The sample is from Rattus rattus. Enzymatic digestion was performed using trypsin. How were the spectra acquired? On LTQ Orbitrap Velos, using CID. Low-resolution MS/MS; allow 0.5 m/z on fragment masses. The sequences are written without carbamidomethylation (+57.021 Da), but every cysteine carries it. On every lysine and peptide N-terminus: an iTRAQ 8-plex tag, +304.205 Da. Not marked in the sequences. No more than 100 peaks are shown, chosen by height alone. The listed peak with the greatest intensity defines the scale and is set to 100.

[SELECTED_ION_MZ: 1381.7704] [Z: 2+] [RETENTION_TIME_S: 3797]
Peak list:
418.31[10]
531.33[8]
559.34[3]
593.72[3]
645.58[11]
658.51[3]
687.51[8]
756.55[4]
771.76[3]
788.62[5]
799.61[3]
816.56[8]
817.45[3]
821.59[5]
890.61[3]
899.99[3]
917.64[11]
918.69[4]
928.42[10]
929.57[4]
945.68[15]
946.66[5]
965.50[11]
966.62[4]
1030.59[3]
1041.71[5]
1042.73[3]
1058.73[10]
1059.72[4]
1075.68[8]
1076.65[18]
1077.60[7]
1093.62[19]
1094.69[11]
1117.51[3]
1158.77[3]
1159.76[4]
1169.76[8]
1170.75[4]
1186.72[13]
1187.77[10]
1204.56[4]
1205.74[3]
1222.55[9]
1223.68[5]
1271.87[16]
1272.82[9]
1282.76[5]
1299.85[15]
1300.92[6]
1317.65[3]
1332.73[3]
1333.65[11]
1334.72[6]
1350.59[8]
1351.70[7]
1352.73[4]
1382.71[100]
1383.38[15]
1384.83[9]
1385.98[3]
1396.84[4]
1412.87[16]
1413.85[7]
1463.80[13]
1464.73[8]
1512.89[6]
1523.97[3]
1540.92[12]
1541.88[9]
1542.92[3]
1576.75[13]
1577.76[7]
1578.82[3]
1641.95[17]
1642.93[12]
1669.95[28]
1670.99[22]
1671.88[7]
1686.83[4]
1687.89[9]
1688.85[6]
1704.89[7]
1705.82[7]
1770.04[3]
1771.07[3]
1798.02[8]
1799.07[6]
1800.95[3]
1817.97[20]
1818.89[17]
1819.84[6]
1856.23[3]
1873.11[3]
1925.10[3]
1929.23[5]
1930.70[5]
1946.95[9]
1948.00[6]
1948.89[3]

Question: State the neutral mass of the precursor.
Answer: Neutral mass = 2 × (m/z − 1.00728) = 2761.526 Da.

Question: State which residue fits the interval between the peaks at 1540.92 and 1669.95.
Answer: The match is glutamate (E): gap 129.03, residue mass 129.04.

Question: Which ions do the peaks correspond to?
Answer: 559.34 -> y5 | 658.51 -> y6 +V | 821.59 -> y7 +Y | 965.50 -> y9 +GS | 1093.62 -> y10 +Q | 1222.55 -> y11 +E | 1350.59 -> y12 +Q | 1463.80 -> y13 +L | 1576.75 -> y14 +L | 1704.89 -> y15 +Q | 1817.97 -> y16 +L | 1946.95 -> y17 +E | 418.31 -> b1 +L | 531.33 -> b2 +L | 687.51 -> b3 +R | 816.56 -> b4 +E | 945.68 -> b5 +E | 1058.73 -> b6 +L | 1186.72 -> b7 +Q | 1299.85 -> b8 +L | 1412.87 -> b9 +L | 1540.92 -> b10 +Q | 1669.95 -> b11 +E | 1798.02 -> b12 +Q | 1204.56 -> y11-H2O | 1686.83 -> y15-H2O | 1800.95 -> y16-NH3 | 1041.71 -> b6-NH3 | 1169.76 -> b7-NH3 | 1282.76 -> b8-NH3 | 1523.97 -> b10-NH3 | 1925.10 -> b14-NH3 | 788.62 -> a4 | 1030.59 -> a6 | 1158.77 -> a7 | 1384.83 -> a9 | 1512.89 -> a10 | 1770.04 -> a12 | 928.42 -> b5-NH3 or b13²⁺ | 817.45 -> b4 13C | 946.66 -> b5 13C | 966.62 -> y9 13C | 1042.73 -> b6-NH3 13C | 1059.72 -> b6 13C | 1094.69 -> y10 13C | 1170.75 -> b7-NH3 13C | 1187.77 -> b7 13C | 1205.74 -> y11-H2O 13C | 1223.68 -> y11 13C | 1300.92 -> b8 13C | 1351.70 -> y12 13C | 1413.85 -> b9 13C | 1464.73 -> y13 13C | 1541.88 -> b10 13C | 1577.76 -> y14 13C | 1670.99 -> b11 13C | 1705.82 -> y15 13C | 1799.07 -> b12 13C | 1818.89 -> y16 13C | 1948.00 -> y17 13C

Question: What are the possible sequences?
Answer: LLREELQLLQEQGSYVGEVVR (prob. 99%)